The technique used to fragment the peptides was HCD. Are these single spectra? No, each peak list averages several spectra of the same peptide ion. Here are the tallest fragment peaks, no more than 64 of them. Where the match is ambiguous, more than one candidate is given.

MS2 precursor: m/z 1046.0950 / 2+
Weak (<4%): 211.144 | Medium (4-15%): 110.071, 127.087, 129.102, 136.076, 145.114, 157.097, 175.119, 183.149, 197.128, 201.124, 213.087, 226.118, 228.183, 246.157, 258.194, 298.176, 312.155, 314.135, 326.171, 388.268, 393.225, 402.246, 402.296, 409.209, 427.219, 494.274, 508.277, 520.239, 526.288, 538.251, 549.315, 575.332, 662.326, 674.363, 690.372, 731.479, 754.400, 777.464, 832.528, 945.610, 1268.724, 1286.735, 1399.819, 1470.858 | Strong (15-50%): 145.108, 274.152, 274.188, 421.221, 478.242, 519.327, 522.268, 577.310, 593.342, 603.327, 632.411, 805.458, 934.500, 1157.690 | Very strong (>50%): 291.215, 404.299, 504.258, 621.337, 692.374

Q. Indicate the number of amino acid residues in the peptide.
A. The peptide has 16 residues.

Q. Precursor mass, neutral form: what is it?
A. The calculation (m/z − 1.00728) × 2 returns 2090.175 Da.

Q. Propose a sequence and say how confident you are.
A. (+144.10)-EFTVAIEPDITVLDLK(+144.10)
Probability: 99%

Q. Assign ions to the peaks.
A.
- cleaved tag, 145.108
- int TV, 201.124
- int PD, 213.087
- a1+, 246.157
- b1+, 274.152
- y1-NH3+, 274.188
- y1+, 291.215
- int PDI, 326.171
- a2+, 393.225
- y2+, 404.299
- b2+, 421.221
- int PDIT, 427.219
- a3+, 494.274
- b3-H2O+, 504.258
- y3+, 519.327
- b3+, 522.268
- int PDITV, 526.288
- a4+, 593.342
- b4-H2O+, 603.327
- b4+, 621.337
- y4+, 632.411
- b5-H2O+, 674.363
- b5+, 692.374
- y5+, 731.479
- a6+, 777.464
- b6+, 805.458
- y6+, 832.528
- b7+, 934.500
- y7+, 945.610
- y9+, 1157.690
- y10-H2O+, 1268.724
- y10+, 1286.735
- y11+, 1399.819
- y12+, 1470.858

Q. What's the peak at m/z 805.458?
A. At m/z 805.458 the ion is b6+, which denotes the first 6 residues (EFTVAI), charge 1+.